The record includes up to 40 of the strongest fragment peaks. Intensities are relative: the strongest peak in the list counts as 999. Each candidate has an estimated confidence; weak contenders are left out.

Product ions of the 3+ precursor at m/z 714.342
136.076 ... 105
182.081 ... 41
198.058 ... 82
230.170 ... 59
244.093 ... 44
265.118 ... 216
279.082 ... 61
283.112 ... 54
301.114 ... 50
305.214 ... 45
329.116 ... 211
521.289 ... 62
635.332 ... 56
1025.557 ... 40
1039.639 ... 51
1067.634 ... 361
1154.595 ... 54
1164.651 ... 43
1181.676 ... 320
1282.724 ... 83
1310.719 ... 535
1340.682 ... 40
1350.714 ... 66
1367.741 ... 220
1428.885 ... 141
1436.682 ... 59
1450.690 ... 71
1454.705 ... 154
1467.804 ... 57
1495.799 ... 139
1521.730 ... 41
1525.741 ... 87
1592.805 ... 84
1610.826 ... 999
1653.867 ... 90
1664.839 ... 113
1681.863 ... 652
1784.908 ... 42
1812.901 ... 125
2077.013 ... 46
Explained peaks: b9 1610.83; b10 1681.86; b6 1310.72; b4 1067.63; b5 1181.68; b7 1367.74; y2-CH4SO 265.12; y2 329.12; b8 1495.80; b11 1812.90; b10-NH3 1664.84; immonium Y 136.08; a10 1653.87; b9-H2O 1592.81; a6 1282.72; b7-NH3 1350.71; b2 521.29; internal MM[Oxidation] 279.08; a8 1467.80; b3 635.33; a4 1039.64; internal NEG 301.11; intact tag 305.21; internal EN 244.09; b5-NH3 1164.65; a11 1784.91; y1 182.08
Likeliest peptide: [TMTpro]-SENK[TMTpro]NEGQDAMM[Oxidation]Y 99%
PTMs: a TMTpro tag on the N-terminus, a TMTpro tag on K4 and oxidation on M12 | Formula: C76[13C]14H143N19[15N]4O32S2 | Theoretical neutral mass: 2140.0062 Da | Share of listed intensity explained: 84% | Bonds covered: 11 of 12 | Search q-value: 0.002 | Protein: Neuroplastin (Nptn, P97546) | Protein positions: 245-257 | Taxon: Rattus norvegicus | Termini: one end was not made by the enzyme | Residues the ladder does not order: S1-E2

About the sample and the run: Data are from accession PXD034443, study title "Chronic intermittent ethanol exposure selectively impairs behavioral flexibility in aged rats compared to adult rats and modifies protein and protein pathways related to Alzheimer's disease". The sample was prepared from Rattus norvegicus. Recorded for this sample: material: hippocampus; time: young adult (8 weeks old at start); tmt mix: ethanol gavage and water gavage rats; fraction: 16. The protease here was trypsin. Spectra from Q Exactive HF.